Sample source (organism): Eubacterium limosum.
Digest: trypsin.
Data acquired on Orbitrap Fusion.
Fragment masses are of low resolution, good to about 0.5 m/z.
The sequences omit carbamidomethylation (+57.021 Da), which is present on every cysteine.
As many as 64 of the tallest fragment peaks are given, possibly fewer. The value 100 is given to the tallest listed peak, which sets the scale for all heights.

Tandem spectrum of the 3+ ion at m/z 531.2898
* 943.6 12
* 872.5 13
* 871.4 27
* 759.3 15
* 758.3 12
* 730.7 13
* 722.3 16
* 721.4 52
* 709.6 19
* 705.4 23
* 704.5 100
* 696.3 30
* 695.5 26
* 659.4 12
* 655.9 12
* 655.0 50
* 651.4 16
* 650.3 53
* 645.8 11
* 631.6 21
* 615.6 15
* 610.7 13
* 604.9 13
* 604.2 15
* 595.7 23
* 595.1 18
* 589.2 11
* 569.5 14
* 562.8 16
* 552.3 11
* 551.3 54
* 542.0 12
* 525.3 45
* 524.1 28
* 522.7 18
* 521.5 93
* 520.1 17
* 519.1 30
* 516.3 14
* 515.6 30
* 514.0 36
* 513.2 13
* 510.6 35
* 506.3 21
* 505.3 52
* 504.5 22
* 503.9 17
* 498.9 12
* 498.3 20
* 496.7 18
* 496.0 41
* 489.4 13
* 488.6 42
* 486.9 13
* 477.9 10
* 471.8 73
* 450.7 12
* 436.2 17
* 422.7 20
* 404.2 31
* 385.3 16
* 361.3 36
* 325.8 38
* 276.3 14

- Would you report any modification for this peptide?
  Yes, the following: oxidation on M11.

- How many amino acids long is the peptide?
  Number of residues: 14.

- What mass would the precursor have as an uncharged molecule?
  Evaluating 3 × (m/z − 1.00728) gives 1590.848 Da.

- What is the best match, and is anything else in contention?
  LAVTFPEIAVM(ox)QTR
How sure: confident, 99%

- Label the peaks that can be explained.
  y2 or y4 2+ (276.3) | y5 2+ (325.8) | y6 2+ (361.3) | b4 (385.3) | y3 (404.2) | b8 2+ (436.2) | b9 2+ (471.8) | b10 2+ (521.5) | prec-H2O 3+ (525.3) | y4 (551.3) | y4 isotope (552.3) | b11 2+ (595.1) | y10 2+ (604.2) | y5 (650.3) | y5 isotope (651.4) | y11 2+ (655.0) | y12 2+ (704.5) | b13 2+ (709.6) | y6 (721.4) | y6 isotope (722.3) | b8 (871.4) | b8 isotope (872.5)